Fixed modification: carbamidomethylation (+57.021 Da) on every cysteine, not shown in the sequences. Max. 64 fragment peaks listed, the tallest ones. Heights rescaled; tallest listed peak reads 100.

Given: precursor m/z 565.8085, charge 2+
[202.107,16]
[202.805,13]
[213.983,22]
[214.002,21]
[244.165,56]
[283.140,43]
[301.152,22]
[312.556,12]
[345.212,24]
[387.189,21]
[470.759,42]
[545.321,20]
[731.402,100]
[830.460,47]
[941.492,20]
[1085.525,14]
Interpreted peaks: y2 at 244.165, y3 at 345.212, y4 at 545.321, y6 at 731.402, y7 at 830.460, b3 at 301.152, y8-NH3 at 941.492, y8-H2O^2 at 470.759, b3-H2O at 283.140, internal GEK[Lactyl] at 387.189
Assignment: ATQVGEK[Lactyl]TPK
Confidence: 90%
Mods: lactylation on K7
Formula: C48H83N13O18
Calculated mass: 1129.5979 Da
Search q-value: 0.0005
Precursor neutral mass: 1129.602 Da

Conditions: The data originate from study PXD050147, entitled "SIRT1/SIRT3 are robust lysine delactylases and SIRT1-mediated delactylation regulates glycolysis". The sample analysed here came from Homo sapiens. Proteolytic enzyme: trypsin. Mass spectrometer: Q Exactive HF. Fragmentation method: HCD.